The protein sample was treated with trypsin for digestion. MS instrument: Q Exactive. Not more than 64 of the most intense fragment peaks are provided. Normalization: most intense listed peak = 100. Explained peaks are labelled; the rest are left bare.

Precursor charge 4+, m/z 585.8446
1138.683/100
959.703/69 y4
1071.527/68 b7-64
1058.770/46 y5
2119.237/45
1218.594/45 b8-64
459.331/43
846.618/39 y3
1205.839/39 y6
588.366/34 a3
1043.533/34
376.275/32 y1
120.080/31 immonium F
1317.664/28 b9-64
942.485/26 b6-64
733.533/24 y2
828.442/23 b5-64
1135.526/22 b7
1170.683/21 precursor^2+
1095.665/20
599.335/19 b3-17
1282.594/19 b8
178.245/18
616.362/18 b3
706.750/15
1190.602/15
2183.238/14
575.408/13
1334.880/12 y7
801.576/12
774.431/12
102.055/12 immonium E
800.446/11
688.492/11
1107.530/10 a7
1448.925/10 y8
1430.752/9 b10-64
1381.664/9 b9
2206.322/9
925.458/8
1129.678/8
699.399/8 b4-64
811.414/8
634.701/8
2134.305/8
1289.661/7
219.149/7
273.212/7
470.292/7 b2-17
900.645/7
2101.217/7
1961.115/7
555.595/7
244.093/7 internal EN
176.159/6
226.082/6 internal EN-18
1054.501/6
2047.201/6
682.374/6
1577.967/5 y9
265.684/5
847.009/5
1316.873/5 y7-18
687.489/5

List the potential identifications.
* [+229.1629]-RTEM[+15.9949]ENEFVLIK[+229.1629]K[+229.1629] [secure]

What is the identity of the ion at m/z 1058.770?
Assignment for m/z 1058.770: y5, i.e. the last 5 residues (VLIKK), charge 1+.